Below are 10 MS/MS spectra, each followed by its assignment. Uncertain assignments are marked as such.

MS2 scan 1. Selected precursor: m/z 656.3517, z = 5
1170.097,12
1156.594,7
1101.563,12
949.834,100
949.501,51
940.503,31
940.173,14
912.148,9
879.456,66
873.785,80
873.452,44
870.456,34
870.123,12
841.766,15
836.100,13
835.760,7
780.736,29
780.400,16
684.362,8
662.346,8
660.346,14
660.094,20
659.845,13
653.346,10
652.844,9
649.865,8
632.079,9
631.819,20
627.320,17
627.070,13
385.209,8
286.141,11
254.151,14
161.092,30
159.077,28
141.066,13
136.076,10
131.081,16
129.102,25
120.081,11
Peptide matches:
1) DAVVKHVLEGHDRGVNWAAFHPSLPLIASAA, good
Intensity explained: 45% | Protein: Coatomer subunit alpha (LOC113495443, A0A7E5VNQ1) | Order not shown by the fragments: D1-V3, K5-F20, P22-S23, P25-L26, I27-S29
Annotation: y2+ (161.092), b3+ (286.141), b4+ (385.209), b20++ (1101.563), b21++ (1170.097), b21+++ (780.400), b23+++ (841.766), b24+++ (879.456), b26+++ (949.501), a2+ (159.077), immonium F (120.081), b21+++ isotope (780.736), b26+++ isotope (949.834)

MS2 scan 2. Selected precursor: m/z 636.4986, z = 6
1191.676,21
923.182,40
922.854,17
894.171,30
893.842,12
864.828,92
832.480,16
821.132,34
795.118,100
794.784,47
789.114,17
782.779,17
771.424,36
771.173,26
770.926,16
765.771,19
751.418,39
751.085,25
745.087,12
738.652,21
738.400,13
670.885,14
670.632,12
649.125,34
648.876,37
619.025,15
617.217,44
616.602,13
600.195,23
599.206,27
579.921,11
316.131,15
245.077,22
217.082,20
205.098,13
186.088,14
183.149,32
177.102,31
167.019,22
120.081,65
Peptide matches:
1) DENGNSVQGFSSPLSGSSQHKKPRRKKSSKNETVI, tentative
Annotation: y20+++ (765.771), y21++ (1191.676), y21+++ (794.784), y22+++ (832.480), y23+++ (864.828), y24+++ (893.842), y25+++ (922.854), b2+ (245.077), b6+ (617.217), b6-H2O+ (599.206), b6-NH3+ (600.195), a2+ (217.082), immonium F (120.081), y21+++ isotope (795.118), y24+++ isotope (894.171), y25+++ isotope (923.182)

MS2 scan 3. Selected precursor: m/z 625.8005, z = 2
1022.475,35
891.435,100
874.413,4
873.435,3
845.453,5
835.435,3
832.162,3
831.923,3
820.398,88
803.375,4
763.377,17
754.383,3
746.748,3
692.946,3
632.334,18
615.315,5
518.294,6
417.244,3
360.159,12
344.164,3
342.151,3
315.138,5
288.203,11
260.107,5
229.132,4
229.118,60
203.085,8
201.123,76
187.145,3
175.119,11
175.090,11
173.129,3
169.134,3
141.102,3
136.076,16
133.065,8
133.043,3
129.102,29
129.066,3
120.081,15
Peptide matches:
1) DLMAGMNTELR, firm
Intensity explained: 80% | Protein: Uncharacterized protein LOC113491731 isoform X1 (LOC113491731, A0A7E5V8R6) | Order not shown by the fragments: D1-L2
Annotation: y1+ (175.119), y2+ (288.203), y3+ (417.244), y4+ (518.294), y5+ (632.334), y6+ (763.377), y7+ (820.398), y8+ (891.435), y9+ (1022.475), b2+ (229.118), b3+ (360.159), y5-NH3+ (615.315), y7-NH3+ (803.375), y8-NH3+ (874.413), b3-H2O+ (342.151), a2+ (201.123), internal AG (129.066), internal MA-CO (175.090), internal MA (203.085), internal MAG (260.107)

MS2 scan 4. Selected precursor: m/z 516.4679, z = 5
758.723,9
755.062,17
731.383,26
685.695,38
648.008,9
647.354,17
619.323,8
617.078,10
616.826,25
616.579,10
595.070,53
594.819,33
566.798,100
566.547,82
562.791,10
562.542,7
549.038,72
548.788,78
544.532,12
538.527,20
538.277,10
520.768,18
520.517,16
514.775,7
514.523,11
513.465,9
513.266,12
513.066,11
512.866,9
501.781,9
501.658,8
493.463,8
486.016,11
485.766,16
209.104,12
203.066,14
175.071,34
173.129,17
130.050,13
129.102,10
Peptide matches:
1) DSLAHDMKRKEQHIRDMQARL, good
Intensity explained: 23% | Protein: non-specific serine/threonine protein kinase (LOC113507599, A0A7E5WZD4) | Order not shown by the fragments: M7-H13, I14-L21
Annotation: y8++ (501.781), y15+++ (647.354), y16+++ (685.695), y17+++ (731.383), y18+++ (755.062), y20^5 (493.463), b2+ (203.066), a2+ (175.071), p-H2O^5 (512.866), p-NH3^5 (513.066), p-NH3^5 isotope (513.266), p-NH3^5 2nd isotope (513.465)

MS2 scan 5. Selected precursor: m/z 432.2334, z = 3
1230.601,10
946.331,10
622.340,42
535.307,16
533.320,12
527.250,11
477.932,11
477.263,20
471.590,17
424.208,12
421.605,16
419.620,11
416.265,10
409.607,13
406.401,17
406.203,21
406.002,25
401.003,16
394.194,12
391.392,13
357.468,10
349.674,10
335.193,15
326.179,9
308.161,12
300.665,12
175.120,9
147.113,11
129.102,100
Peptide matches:
1) DDKSVKSSLSTK, good
Intensity explained: 41% | Protein: Titin homolog (LOC113500926, A0A7E5WB68) | Order not shown by the fragments: D1-K6, S10-T11
Annotation: y1+ (147.113), y3+ (335.193), y5+ (535.307), y6+ (622.340), b8++ (424.208), y1-H2O+ (129.102), b5-H2O+ (527.250)

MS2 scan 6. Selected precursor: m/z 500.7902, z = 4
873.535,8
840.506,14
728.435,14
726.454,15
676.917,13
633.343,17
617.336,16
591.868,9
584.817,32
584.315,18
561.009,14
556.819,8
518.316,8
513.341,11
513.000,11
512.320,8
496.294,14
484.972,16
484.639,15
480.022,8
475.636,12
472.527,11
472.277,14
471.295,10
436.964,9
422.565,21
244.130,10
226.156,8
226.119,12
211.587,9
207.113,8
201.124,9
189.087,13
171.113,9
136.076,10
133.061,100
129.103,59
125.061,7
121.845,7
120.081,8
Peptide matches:
1) DKKVKEPKTKVAVLDTSN, good
Intensity explained: 40% | Protein: Protein 4.1 homolog isoform X1 (LOC113494423, A0A7E5VJS5) | Order not shown by the fragments: D1-K2, K3-V4, K5-E6, P7-K10, V11-A12, L14-D15, T16-S17
Annotation: y1+ (133.061), b2+ (244.130), b4+ (471.295), b6+ (728.435), b10++ (591.868), b12++ (676.917), b13++ (726.454), b13+++ (484.639), b15++ (840.506), b2-H2O+ (226.119), p-H2O++++ (496.294), b13+++ isotope (484.972)

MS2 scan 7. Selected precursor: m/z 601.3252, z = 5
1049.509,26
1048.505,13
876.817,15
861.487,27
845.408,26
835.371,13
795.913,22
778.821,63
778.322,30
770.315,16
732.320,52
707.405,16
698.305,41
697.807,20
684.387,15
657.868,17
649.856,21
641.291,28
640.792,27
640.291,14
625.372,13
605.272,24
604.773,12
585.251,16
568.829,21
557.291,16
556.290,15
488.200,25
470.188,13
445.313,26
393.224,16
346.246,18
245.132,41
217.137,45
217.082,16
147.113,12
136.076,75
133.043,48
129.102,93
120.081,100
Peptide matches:
1) MLMPKQNRVSIYEYLFKEGVMVAKK, good
Intensity explained: 45% | Protein: 40S ribosomal protein S10 (LOC113508227, A0A7E5X3M5) | Order not shown by the fragments: M1-L2, M3-I11, Y12-E13, F16-K17, E18-M21, A23-K24
Annotation: y1+ (147.113), y3+ (346.246), y4+ (445.313), y8+ (861.487), y10++ (568.829), y11++ (625.372), b2+ (245.132), b11++ (649.856), b13++ (795.913), y1-H2O+ (129.102), a2+ (217.137), immonium F (120.081), immonium Y (136.076)

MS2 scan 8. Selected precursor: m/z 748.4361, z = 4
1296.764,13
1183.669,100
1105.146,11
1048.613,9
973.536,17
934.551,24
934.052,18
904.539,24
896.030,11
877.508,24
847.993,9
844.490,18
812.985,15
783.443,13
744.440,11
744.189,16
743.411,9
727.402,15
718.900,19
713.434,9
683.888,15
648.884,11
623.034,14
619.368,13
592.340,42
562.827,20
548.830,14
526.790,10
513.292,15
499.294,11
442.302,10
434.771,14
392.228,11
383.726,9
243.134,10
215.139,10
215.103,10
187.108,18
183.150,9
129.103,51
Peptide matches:
1) DVARNKVLEVLESIKIPIEAKREDLL, good
Intensity explained: 78% | Protein: T-complex protein 1 subunit zeta (LOC113496326, A0A7E5VT10) | Order not shown by the fragments: D1-V2, A3-V7, L8-E9, I14-K15, P17-I18, A20-L26
Annotation: y7+ (844.490), y8+ (973.536), y10+ (1183.669), y10++ (592.340), y11+ (1296.764), y11++ (648.884), y14++ (812.985), y15++ (877.508), y16++ (934.052), y16+++ (623.034), b2+ (215.103), b7+ (783.443), b7++ (392.228), b9++ (513.292), b10++ (562.827), b11++ (619.368), b12++ (683.888), b13++ (727.402), b15++ (847.993), b16++ (904.539), b13-NH3++ (718.900), b16-NH3++ (896.030), a2+ (187.108), p-NH3++++ (744.189), internal LE-CO (215.139), internal LE (243.134), internal SIKI (442.302), p-NH3++++ isotope (744.440), y16++ isotope (934.551)

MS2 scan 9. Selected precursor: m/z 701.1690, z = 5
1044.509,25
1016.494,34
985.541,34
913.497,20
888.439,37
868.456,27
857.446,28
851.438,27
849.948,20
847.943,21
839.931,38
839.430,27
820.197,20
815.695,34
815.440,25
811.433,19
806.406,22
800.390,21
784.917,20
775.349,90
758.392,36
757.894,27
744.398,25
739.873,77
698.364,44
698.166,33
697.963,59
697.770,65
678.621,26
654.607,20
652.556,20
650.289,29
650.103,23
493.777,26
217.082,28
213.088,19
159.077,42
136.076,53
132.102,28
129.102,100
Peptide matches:
1) DEDALRKIKQLEEQKYELQKQLSC(+57.02)ARPNA, tentative
Annotation: y7+ (775.349), y8+ (888.439), y9+ (1016.494), y13++ (757.894), y14++ (839.430), b13++ (784.917), b14-H2O++ (839.931), a2+ (217.082), p-NH3^5 (697.770), immonium Y (136.076), y13++ isotope (758.392)

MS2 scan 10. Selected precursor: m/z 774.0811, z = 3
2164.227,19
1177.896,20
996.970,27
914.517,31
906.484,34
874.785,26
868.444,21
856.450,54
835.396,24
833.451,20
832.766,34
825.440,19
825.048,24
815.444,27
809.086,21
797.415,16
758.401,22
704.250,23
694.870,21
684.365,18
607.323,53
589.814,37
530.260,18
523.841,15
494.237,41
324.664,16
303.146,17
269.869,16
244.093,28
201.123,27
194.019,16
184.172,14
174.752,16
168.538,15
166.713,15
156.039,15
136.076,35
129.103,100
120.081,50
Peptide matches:
1) DQIHLPATTTLNTVAVKVDHF, good
Intensity explained: 26% | Protein: Tight junction protein ZO-1-like isoform X1 (LOC113499368, A0A7E5W4N3) | Order not shown by the fragments: D1-Q2, I3-H4, P6-T13, A15-D19, H20-F21
Annotation: y2+ (303.146), y7+ (815.444), y8+ (914.517), b2+ (244.093), b4+ (494.237), b5+ (607.323), b13-H2O++ (694.870), immonium F (120.081)

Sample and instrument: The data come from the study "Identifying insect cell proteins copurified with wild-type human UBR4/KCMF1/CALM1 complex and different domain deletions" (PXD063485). Material from Trichoplusia ni was analysed. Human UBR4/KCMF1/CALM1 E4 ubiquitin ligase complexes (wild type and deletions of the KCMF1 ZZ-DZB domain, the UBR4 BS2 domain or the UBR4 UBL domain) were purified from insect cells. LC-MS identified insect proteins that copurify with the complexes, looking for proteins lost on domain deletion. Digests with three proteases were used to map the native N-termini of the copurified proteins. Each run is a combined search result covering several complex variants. Experimental condition: strain: High Five cells; material: purified recombinant human UBR4/KCMF1/CALM1 complex with copurified insect proteins; extract: HisTrap affinity and size-exclusion purification. The proteins underwent Asp-N digestion. Instrument: Orbitrap Exploris 480; fragmentation: HCD.